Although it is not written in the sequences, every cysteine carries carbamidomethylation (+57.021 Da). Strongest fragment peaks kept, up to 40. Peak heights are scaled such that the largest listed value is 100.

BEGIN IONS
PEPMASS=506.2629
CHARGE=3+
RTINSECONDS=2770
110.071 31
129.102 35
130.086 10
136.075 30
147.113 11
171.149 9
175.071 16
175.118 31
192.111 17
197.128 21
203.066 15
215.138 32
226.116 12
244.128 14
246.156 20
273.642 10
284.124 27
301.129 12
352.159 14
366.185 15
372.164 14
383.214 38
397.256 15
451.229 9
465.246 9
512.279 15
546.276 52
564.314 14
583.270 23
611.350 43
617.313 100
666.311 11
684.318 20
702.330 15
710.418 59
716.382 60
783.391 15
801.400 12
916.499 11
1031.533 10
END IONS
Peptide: EIDKDTVVAYHAR [firm]
Molecular formula: C66H105N19O22
Calculated monoisotopic mass: 1515.7682 Da
Precursor mass error: -0.8 ppm
Intensity explained: 63%
Bonds covered: 9 of 12
Observed mass: 1515.767 Da
Order taken from the database: E1-K4
Annotated peaks:
110.071	imm(H)
136.075	imm(Y)
175.118	y1
192.111	y3++
215.138	a2
244.128	int. DK
246.156	y2
273.642	y4++
301.129	int. YH
366.185	y3-NH3
372.164	int. AYH
383.214	y3
546.276	y4
583.270	b5-H2O
617.313	y5
684.318	b6-H2O
702.330	b6
716.382	y6
783.391	b7-H2O
801.400	b7
916.499	y8
1031.533	y9

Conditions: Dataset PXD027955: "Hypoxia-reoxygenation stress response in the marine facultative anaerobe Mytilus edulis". Species of origin: Mytilus edulis. The sample: material: digestive gland mitochondria; extract: phosphoprotein enrichment; treatment: normoxic control. The proteins were cleaved with trypsin. Data acquired on Q Exactive.